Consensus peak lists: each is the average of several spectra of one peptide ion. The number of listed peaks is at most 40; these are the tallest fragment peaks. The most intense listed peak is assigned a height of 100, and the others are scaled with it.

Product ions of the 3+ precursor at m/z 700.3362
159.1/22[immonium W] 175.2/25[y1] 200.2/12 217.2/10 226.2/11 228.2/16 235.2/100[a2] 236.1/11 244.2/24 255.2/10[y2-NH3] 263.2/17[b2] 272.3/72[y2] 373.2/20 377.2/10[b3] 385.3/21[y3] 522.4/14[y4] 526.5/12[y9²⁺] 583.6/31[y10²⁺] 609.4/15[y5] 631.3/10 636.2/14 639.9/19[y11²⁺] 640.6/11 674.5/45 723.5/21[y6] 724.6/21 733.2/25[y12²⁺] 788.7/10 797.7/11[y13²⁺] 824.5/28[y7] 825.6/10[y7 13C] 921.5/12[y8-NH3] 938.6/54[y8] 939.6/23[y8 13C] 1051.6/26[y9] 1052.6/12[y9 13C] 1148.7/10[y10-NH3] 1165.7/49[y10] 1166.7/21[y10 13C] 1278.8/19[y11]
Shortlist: {"DFNEEWLNLNTNSHLPR": "99%"}
Matched intensity: 76%

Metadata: The sample under study is from Zea mays. Fragmentation used: HCD. Fragment m/z values are accurate only to about 0.5.